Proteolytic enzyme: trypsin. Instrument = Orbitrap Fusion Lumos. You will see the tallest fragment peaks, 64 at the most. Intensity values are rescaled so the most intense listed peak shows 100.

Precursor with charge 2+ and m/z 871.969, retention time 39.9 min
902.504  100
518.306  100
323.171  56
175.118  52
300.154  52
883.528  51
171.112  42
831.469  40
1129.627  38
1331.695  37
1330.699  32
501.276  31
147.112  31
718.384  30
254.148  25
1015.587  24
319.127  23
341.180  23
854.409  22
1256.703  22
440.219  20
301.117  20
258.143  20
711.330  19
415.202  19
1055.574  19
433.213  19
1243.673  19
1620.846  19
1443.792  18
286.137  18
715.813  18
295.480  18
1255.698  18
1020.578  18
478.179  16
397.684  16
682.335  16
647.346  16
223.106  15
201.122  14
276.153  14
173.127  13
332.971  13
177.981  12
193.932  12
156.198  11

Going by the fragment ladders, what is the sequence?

Precursor m/z = 871.969, charge = 2+, neutral mass = 1741.923 Da.

Start at 19.018 (water plus a proton) and follow the y series from the C-terminus:
y1 175.118: +156.100 = R
y? 518.306: +343.188 = a gap, left open
y? 647.346: +129.040 = E
y? 718.384: +71.038 = A
y? 831.469: +113.085 = L/I
y? 902.504: +71.035 = A
y? 1015.587: +113.083 = L/I
y? 1129.627: +114.040 = N
y? 1243.673: +114.046 = N
y? 1330.699: +87.026 = S
y? 1443.792: +113.093 = L/I
Subtract the last y ion from the whole peptide (MH+): 299.14 = a gap, left open

Reading the b ions from the N-terminus, with a proton (1.007) as the start:
b2 171.112: +170.105 = perhaps A + V, or G + L/I (order unknown)
b3 300.154: +129.042 = E

These singly charged ions give only part of the sequence: [170.105]ELSNNLALAE[343.188]R. L is written for L/I.

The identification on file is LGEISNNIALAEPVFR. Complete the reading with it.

LG accounts for the 170.105 gap (calc. 170.106).
PVF accounts for the 343.188 gap (calc. 343.190).
Whole peptide: calculated 1741.936 Da, measured 1741.923.

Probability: 99%
Identified fragments:
  175.118 y1
  518.306 y4
  647.346 y5
  718.384 y6
  831.469 y7
  902.504 y8
  1015.587 y9
  1129.627 y10
  1243.673 y11
  1330.699 y12
  1443.792 y13
  171.112 b2
  300.154 b3
  501.276 y4-NH3
  711.330 b7-NH3
  173.127 internal IS-CO
  201.122 internal IS
  1331.695 y12 13C